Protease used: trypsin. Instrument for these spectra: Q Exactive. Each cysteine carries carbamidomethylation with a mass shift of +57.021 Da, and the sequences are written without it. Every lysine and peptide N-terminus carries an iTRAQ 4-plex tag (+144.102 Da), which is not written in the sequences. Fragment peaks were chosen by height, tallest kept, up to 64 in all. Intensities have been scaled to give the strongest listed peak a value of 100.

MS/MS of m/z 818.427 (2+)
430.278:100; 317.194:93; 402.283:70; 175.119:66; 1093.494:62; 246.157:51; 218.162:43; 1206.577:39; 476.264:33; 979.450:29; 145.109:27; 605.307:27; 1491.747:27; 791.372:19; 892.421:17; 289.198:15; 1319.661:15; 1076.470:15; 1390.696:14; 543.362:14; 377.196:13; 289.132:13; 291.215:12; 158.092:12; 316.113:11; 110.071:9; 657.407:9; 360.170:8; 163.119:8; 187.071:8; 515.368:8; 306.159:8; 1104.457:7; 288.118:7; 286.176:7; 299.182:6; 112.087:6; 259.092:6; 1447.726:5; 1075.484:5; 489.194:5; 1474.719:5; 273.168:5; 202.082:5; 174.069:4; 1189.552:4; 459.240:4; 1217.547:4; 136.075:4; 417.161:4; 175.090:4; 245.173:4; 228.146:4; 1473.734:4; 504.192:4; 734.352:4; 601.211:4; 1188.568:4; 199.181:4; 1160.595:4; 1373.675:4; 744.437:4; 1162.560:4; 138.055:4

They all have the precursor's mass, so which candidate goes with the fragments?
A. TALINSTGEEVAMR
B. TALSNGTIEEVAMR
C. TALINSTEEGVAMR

Answer: A, TALINSTGEEVAMR. In terms of matched b and y ions, the counts are 20 for A, 13 for B and 18 for C.

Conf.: secure, 99%
Annotated peaks: 175.119 (y1), 306.159 (y2), 377.196 (y3), 476.264 (y4), 605.307 (y5), 734.352 (y6), 791.372 (y7), 892.421 (y8), 979.450 (y9), 1093.494 (y10), 1206.577 (y11), 1319.661 (y12), 1390.696 (y13), 246.157 (b1), 317.194 (b2), 430.278 (b3), 543.362 (b4), 657.407 (b5), 744.437 (b6), 1160.595 (b10), 158.092 (y1-NH3), 289.132 (y2-NH3), 360.170 (y3-NH3), 459.240 (y4-NH3), 1075.484 (y10-H2O), 1076.470 (y10-NH3), 1188.568 (y11-H2O), 1189.552 (y11-NH3), 1373.675 (y13-NH3), 299.182 (b2-H2O), 218.162 (a1), 289.198 (a2), 402.283 (a3), 515.368 (a4), 187.071 (GE internal), 202.082 (NS internal), 259.092 (EE internal), 288.118 (TGE internal), 316.113 (GEE internal), 417.161 (TGEE internal), 112.087 (Imm-R-NH3), 145.109 (whole tag)